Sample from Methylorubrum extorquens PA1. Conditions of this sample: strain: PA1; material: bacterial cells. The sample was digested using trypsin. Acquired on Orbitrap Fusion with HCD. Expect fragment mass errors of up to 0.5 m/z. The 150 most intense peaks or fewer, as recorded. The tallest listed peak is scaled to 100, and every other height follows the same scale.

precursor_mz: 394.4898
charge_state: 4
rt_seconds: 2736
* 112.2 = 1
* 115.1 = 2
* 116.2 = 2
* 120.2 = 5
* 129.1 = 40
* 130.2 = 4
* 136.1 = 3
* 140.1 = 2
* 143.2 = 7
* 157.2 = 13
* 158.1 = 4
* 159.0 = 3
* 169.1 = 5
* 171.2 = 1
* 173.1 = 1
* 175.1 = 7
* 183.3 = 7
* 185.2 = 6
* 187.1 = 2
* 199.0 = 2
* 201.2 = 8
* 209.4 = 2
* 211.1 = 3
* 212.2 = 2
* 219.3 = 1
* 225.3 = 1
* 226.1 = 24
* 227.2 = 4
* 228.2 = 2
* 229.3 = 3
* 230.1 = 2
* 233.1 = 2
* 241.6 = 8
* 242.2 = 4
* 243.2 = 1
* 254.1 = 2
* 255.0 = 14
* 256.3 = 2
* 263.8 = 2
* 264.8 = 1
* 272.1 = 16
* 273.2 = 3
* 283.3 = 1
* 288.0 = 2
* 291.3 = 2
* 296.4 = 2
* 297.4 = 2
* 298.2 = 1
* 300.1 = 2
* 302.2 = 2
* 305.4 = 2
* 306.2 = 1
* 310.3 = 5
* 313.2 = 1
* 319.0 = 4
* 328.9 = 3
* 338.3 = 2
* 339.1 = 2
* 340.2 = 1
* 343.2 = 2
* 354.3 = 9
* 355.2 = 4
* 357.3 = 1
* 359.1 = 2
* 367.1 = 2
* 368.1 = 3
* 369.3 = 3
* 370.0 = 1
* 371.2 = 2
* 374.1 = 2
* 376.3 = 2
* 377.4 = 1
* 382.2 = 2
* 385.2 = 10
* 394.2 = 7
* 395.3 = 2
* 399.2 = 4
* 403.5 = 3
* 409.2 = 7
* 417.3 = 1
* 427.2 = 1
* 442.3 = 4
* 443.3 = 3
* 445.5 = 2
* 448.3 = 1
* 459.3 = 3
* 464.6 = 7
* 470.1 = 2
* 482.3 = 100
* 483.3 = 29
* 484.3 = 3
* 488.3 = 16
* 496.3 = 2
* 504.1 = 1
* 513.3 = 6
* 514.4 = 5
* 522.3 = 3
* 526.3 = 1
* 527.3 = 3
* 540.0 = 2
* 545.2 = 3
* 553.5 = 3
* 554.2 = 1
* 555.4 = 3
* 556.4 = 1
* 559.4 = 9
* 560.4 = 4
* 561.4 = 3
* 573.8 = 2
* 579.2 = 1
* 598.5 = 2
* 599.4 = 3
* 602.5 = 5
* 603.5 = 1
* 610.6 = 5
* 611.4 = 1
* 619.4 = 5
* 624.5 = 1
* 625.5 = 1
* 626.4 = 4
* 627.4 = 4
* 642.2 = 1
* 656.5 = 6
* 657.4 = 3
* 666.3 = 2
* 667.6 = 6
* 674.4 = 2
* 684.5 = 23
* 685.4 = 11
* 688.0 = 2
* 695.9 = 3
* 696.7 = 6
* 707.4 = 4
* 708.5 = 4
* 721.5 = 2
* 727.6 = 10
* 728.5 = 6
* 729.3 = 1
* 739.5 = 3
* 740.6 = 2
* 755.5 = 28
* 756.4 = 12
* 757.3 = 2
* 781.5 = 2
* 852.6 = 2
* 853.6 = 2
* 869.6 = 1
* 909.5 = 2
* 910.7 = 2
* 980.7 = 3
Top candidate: IAGLDRIEPKPLPR (confidence 0.99)
Modifications: none | Monoisotopic mass: 1573.9304 Da | Precursor mass error: -0.2 ppm | Matched intensity: 27% | Cleavages seen: 9 of 13 | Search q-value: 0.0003 | Source protein: Phenylalanine--tRNA ligase beta subunit (pheT, A0AAX3WMI9) | Protein positions: 470-483 | Protein's organism: Methylorubrum extorquens
Explained peaks: a2 or y1-H2O (157.2); y1 (175.1); b2 (185.2); y2-NH3 (255.0); y2 (272.1); y6++ (354.3); y3 (385.2); y4 (482.3); y13+++ (488.3); b6 (626.4); y6 (707.4); b7 (739.5)